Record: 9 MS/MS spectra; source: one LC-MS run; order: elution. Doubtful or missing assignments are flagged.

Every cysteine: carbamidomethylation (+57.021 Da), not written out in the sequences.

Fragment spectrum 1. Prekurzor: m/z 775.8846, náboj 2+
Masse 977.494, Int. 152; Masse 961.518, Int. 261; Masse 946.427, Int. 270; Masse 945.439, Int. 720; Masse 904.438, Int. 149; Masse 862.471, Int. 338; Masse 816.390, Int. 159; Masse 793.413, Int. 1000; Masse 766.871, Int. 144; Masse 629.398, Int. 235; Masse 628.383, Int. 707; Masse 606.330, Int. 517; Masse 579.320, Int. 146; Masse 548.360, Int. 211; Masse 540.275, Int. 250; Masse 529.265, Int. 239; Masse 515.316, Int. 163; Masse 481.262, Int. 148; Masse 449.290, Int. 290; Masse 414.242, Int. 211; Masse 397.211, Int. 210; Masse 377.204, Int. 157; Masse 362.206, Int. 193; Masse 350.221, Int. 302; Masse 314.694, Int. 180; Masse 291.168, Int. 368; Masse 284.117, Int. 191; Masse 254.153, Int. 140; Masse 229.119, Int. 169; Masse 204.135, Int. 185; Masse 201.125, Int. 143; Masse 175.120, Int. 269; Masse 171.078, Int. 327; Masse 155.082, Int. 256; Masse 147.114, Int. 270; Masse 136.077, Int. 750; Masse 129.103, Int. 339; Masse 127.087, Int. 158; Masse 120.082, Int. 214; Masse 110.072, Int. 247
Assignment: not identified

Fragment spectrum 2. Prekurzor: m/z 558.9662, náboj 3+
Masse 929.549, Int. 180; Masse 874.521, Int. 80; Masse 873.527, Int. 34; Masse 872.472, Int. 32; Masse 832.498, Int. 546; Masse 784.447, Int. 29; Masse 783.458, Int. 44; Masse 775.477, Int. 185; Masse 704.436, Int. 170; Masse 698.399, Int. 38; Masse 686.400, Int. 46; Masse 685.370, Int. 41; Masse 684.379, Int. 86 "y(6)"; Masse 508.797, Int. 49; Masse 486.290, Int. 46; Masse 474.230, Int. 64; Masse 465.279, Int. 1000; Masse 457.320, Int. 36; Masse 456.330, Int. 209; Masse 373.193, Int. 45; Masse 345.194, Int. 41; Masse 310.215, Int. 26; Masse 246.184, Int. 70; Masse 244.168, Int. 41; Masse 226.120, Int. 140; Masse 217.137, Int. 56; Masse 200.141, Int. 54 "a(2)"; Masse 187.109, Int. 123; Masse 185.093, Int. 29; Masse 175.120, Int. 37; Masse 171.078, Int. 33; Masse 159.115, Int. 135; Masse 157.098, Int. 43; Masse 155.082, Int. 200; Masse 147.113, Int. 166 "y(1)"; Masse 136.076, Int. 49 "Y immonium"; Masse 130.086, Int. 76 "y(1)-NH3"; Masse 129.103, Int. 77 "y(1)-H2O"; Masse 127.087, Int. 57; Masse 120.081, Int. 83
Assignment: NLD[+14.0157]YVATSIHEAVTK (prob. 25%)

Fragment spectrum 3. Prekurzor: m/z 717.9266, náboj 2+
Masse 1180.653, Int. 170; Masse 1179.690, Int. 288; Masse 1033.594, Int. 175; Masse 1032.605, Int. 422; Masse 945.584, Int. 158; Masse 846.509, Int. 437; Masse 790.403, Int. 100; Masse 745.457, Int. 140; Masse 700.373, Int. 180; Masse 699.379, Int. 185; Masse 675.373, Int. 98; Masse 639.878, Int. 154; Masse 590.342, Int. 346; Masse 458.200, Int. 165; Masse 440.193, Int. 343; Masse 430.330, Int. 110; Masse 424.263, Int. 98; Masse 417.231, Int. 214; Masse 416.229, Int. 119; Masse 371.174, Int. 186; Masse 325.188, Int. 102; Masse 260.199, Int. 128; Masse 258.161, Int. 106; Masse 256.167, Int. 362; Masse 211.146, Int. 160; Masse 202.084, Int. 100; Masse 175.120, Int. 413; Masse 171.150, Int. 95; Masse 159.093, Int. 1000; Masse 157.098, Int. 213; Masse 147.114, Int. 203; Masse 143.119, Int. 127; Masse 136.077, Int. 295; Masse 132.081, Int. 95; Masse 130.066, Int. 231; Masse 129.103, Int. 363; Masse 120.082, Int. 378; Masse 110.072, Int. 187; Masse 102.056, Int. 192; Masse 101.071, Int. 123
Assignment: none found

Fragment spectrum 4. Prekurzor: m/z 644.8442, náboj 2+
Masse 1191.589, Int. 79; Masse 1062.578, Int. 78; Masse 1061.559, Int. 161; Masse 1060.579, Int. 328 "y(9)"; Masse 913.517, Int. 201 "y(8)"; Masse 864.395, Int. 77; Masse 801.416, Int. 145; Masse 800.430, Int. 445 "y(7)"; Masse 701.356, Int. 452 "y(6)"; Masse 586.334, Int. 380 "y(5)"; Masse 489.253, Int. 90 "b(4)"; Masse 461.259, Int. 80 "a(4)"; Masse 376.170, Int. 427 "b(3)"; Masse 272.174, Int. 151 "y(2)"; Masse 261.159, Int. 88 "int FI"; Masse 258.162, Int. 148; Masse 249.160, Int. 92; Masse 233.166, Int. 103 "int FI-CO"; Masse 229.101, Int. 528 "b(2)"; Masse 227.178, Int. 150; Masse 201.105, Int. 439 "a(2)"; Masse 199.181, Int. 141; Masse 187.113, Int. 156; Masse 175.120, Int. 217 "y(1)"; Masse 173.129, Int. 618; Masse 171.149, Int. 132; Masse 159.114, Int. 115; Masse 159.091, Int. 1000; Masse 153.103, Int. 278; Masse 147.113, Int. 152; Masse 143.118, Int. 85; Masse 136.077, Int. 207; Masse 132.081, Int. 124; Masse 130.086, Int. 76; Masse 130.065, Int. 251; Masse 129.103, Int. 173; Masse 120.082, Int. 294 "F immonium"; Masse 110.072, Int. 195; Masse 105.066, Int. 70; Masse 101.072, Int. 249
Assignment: PMFIVN[+0.9840]TNVPR (prob. 98%)
Calculated monoisotopic mass: 1287.6645 Da | Cleavages seen: 7 of 10 | Protein match: Macrophage migration inhibitory factor (MIF, P14174)

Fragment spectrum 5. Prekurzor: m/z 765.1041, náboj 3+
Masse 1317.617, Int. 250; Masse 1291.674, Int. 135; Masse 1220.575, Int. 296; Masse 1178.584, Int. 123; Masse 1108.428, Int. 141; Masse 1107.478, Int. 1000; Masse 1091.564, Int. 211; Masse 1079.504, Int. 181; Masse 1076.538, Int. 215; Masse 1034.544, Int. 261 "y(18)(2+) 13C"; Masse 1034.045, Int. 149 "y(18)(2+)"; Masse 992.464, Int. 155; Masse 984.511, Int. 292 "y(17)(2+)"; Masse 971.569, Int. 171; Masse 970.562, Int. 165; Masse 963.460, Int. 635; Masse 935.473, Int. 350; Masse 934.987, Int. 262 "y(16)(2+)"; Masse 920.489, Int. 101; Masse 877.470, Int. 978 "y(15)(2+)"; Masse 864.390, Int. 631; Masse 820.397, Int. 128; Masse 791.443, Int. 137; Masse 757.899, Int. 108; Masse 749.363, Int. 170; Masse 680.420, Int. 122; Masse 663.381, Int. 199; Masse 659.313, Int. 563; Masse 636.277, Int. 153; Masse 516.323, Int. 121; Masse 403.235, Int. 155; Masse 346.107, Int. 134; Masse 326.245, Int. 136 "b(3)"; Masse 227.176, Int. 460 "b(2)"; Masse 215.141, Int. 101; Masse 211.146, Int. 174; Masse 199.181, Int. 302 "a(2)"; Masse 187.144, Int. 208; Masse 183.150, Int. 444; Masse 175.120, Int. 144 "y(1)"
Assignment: LLVVDPETDEQLQK[+14.0157]LGVQVR (prob. 20%); alternatively LLVVDPE[+14.0157]TDEQLQKLGVQVR (prob. 5%); alternatively LLVVDPETDE[+14.0157]QLQKLGVQVR (prob. 5%); alternatively LLVVDPETD[+14.0157]EQLQKLGVQVR (prob. 5%)
These differ only in where the modification sits.

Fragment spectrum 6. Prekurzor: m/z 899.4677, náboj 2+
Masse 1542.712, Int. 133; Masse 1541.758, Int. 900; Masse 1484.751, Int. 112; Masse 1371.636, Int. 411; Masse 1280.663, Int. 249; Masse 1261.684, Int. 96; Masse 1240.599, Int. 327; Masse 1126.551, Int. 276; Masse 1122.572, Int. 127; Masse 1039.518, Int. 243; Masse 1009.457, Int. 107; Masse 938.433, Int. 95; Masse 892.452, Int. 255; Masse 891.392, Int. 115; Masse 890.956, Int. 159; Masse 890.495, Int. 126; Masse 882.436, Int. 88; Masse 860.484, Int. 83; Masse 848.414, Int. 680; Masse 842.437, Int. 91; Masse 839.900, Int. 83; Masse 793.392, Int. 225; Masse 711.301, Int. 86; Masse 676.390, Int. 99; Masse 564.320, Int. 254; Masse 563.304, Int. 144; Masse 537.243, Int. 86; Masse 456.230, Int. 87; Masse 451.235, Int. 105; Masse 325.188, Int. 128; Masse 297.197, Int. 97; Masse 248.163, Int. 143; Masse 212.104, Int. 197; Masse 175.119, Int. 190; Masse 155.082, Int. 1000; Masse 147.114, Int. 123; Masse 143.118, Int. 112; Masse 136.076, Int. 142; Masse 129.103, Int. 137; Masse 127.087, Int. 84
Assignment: unknown

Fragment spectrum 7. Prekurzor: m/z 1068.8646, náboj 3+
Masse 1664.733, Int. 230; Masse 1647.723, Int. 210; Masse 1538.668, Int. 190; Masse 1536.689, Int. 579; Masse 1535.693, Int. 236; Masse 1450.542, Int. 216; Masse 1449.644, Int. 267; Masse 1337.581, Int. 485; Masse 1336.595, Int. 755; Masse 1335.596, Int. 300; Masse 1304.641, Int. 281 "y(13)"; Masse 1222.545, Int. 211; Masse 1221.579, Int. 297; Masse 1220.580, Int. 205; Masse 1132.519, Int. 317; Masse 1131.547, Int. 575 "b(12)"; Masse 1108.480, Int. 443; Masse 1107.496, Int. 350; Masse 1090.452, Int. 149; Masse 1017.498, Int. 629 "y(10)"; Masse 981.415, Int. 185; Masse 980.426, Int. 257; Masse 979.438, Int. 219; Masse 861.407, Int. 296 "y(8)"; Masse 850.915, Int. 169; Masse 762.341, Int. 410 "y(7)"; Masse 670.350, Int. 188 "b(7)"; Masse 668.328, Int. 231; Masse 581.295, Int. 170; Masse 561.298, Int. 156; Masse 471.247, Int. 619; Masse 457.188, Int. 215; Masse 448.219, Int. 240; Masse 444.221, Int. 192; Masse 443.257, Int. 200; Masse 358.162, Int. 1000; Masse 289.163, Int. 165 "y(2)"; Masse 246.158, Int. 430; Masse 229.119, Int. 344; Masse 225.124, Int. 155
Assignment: P[+15.9949]GLAMALSGSTEPCAQLSISSIGVVGTAEDNR (prob. 40%); alternatively PGLAM[+15.9949]ALSGSTEPCAQLSISSIGVVGTAEDNR (prob. 15%)
These differ only in where the modification sits.

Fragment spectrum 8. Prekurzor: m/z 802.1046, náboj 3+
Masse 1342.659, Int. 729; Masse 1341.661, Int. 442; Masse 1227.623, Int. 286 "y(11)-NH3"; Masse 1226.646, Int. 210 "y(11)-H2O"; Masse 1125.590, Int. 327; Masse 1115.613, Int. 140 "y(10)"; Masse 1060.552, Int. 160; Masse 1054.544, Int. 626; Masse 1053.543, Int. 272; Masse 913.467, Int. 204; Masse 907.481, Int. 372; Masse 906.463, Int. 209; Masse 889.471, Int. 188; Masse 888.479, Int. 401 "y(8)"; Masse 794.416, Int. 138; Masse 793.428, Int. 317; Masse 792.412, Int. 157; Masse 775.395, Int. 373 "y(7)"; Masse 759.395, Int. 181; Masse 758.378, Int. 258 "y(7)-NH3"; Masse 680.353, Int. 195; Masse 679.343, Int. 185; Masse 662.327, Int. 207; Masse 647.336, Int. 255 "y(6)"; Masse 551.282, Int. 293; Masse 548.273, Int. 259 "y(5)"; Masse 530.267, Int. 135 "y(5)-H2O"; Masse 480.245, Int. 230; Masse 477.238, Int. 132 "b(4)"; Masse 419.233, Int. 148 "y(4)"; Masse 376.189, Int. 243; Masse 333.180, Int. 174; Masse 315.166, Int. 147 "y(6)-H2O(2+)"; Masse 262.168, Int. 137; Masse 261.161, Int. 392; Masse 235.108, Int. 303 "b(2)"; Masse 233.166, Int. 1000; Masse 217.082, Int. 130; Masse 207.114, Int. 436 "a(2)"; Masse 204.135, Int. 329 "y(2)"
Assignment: SFLENLK[+14.0157]VNTENLLQVENTGK (prob. 30%)

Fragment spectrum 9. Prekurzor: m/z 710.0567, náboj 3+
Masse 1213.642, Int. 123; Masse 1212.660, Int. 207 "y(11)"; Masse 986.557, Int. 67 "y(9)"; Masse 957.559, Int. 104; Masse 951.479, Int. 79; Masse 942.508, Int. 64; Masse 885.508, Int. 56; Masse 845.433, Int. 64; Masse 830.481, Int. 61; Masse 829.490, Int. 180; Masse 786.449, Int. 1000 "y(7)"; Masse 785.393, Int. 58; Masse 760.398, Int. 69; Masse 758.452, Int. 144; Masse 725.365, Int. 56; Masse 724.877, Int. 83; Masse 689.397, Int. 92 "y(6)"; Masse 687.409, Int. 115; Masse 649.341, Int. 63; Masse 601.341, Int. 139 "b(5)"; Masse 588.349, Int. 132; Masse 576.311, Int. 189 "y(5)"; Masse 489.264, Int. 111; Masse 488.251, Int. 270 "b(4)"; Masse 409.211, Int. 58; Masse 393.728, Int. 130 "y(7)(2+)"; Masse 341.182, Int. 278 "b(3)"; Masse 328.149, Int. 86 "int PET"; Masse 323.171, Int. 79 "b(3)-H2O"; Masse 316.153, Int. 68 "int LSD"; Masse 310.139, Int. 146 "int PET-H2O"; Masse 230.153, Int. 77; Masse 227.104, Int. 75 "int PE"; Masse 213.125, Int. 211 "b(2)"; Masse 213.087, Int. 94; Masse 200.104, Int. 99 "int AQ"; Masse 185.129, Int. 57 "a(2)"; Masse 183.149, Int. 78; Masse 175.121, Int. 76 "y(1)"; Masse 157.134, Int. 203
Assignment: [+27.9949]-IAQFLSDIPETVPLSTVNR (prob. 85%)
Calculated monoisotopic mass: 2127.1212 Da | Cleavages seen: 10 of 18 | Protein match: 3-ketoacyl-CoA thiolase, peroxisomal (ACAA1, P09110)

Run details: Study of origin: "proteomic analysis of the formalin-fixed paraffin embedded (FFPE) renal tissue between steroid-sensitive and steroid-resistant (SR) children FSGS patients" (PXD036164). The analysed material came from Homo sapiens. The sample: material: kidney biopsy, formalin-fixed paraffin-embedded; clinical group: focal segmental glomerulosclerosis (children). Proteins were digested with trypsin. The instrument in this experiment was Q Exactive HF; ions were fragmented by HCD.